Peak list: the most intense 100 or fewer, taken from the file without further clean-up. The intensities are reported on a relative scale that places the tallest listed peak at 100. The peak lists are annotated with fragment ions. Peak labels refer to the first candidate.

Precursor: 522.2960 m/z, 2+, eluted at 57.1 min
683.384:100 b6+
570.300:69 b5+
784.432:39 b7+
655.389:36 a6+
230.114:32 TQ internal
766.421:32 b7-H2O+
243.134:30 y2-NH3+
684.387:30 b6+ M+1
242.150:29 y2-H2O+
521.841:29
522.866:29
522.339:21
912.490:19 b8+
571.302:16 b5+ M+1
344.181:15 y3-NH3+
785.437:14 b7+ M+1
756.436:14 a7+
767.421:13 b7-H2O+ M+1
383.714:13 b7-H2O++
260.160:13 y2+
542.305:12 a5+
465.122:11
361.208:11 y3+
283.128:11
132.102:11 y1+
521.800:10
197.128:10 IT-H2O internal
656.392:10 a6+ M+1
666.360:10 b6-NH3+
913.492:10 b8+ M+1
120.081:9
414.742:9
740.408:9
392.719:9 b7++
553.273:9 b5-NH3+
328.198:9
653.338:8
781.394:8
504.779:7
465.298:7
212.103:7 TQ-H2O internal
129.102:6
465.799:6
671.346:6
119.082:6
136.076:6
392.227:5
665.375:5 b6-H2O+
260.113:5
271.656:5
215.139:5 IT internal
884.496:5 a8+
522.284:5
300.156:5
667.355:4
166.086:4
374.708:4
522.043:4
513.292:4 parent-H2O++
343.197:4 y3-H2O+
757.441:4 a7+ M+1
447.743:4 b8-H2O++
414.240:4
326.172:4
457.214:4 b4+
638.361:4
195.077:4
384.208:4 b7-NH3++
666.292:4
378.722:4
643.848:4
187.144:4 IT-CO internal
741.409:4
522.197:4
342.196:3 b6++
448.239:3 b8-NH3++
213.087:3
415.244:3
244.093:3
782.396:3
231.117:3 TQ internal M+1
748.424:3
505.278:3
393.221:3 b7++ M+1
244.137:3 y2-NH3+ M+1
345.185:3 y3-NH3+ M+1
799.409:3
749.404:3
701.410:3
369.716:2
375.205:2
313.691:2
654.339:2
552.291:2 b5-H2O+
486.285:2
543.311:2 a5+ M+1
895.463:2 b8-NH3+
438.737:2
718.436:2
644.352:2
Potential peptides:
- QRDGIITQL - secure, 99%
Theoretical neutral mass: 1042.5771 Da | Share of listed intensity explained: 67% | Bond coverage: 5 of 8 | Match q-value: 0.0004 | Species: Homo sapiens

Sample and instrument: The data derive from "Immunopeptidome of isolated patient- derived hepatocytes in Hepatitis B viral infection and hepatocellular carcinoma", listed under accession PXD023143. Sample from Homo sapiens. Sample conditions: extract: HLA-I bound peptides (immunoprecipitation). These are peptides measured without any protease digest. The instrument was Orbitrap Fusion Lumos, and the fragmentation method was HCD.